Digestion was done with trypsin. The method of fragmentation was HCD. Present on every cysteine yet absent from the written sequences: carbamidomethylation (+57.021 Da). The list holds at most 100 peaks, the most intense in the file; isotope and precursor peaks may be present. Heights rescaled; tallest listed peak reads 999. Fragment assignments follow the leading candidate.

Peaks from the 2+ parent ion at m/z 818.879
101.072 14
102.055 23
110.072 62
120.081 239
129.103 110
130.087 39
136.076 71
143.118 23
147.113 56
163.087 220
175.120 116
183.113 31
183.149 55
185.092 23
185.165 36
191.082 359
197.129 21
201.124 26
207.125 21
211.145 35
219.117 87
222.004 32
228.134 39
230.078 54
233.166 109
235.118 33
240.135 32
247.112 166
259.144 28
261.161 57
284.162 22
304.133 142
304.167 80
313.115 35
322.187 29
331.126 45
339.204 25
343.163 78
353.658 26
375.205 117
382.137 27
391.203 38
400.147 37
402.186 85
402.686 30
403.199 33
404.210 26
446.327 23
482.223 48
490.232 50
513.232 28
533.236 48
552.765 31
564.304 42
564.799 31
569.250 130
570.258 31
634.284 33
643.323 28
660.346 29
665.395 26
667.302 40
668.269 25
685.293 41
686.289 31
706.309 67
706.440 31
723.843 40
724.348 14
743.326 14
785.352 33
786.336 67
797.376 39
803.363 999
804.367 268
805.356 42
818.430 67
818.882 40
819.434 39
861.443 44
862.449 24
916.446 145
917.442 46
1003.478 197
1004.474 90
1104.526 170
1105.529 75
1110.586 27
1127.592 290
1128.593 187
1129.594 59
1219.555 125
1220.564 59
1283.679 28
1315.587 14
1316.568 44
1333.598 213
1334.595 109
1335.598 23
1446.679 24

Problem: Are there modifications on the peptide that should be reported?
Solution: Yes. Modification list: carbamylation on the N-terminus.

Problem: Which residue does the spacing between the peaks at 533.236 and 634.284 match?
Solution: The two peaks differ by 101.048; this matches threonine (T), residue mass 101.048.

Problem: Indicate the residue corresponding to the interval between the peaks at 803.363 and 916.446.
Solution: They sit 113.083 apart, and that matches leucine or isoleucine (L/I) (residue mass 113.084).

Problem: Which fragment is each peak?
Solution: 175.120: y1; 322.187: y2; 482.223: y3; 569.250: y4; 706.309: y5; 803.363: y6; 402.186: y6^2; 916.446: y7; 1003.478: y8; 1104.526: y9; 552.765: y9^2; 1219.555: y10; 1333.598: y11; 667.302: y11^2; 1446.679: y12; 723.843: y12^2; 191.082: b1; 304.167: b2; 533.236: b4; 634.284: b5; 1315.587: b11; 785.352: y6-18; 786.336: y6-17; 1316.568: y11-17; 163.087: a1; 818.882: parent^2; 183.113: int SL-18; 183.149: int LP-28; 201.124: int SL; 207.125: int PH-28; 211.145: int LP; 228.134: int LN; 230.078: int ND; 235.118: int PH; 313.115: int NDT-18; 331.126: int NDT; 343.163: int LND; 110.072: imm(H); 120.081: imm(F); 402.686: y6^2 iso1; 570.258: y4 iso1; 724.348: y12^2 iso1; 804.367: y6 iso1; 917.442: y7 iso1; 1004.474: y8 iso1; 1105.529: y9 iso1; 1220.564: y10 iso1; 1334.595: y11 iso1; 1335.598: y11 iso2

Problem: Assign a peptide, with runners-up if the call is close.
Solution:
- (carb)-FLNDTSLPHSCFR | 99%

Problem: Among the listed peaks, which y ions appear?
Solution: y1, y2, y3, y4, y5, y6, y7, y8, y9, y10, y11 and y12.

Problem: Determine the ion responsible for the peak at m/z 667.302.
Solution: For m/z 667.302, the assignment is y11^2: the last 11 residues (NDTSLPHSCFR), charge 2+.

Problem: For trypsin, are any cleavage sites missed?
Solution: There are none.